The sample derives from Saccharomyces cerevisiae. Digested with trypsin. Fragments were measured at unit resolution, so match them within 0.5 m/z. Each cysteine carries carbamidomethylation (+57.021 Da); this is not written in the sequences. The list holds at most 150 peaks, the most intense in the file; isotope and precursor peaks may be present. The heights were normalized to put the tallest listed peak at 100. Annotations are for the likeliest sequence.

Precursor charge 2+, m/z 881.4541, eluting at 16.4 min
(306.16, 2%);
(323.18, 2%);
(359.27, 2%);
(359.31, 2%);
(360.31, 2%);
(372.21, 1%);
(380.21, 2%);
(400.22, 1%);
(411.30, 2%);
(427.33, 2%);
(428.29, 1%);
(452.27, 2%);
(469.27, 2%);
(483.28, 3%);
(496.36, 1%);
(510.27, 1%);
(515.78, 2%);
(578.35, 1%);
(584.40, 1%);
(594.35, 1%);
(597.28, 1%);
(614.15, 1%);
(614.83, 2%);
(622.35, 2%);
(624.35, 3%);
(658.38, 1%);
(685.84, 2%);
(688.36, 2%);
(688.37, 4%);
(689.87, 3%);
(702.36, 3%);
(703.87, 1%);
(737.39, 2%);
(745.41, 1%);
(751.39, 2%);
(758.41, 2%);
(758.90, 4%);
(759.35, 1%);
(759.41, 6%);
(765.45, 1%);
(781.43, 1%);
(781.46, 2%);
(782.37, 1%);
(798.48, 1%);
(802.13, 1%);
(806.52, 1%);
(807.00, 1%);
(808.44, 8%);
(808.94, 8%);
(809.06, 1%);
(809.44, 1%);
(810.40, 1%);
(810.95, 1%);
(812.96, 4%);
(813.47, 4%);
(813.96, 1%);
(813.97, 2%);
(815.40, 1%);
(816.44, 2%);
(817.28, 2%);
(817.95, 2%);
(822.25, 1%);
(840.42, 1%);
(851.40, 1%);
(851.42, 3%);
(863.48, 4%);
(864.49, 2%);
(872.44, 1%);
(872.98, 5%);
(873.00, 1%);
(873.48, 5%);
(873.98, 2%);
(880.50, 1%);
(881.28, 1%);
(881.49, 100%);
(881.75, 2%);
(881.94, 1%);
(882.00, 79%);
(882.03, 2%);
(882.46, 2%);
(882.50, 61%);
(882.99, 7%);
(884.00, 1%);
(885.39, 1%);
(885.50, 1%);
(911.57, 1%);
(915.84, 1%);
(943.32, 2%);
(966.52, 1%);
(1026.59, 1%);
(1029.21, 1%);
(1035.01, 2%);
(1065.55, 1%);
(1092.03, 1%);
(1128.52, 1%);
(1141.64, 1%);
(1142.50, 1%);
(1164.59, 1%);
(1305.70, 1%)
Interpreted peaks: 808.44 [b14^2], 758.90 [b13^2], 812.96 [y14^2], 702.36 [b12^2], 851.42 [b7], 359.31 [y3], 306.16 [b3-17], 781.46 [y7-17], 323.18 [b3], 622.35 [b5], 1026.59 [y9], 1065.55 [b9], 594.35 [a5], 782.37 [y7-17 iso1], 911.57 [y8], 496.36 [y4], 798.48 [y7], 872.44 [p-18^2]
Best candidate: HGQWLNDLTNSHLVK
Conf.: almost certain
Molecular formula: C78H120N24O23
Error: -1.2 ppm
Intensity explained: 9%
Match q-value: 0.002
Protein: Vacuolar transporter chaperone complex subunit 2 (VTC2, P43585)
Protein positions: 501-515
Organism: Saccharomyces cerevisiae
Stretches of unproven order: G2-Q3, W4-L5, N10-S11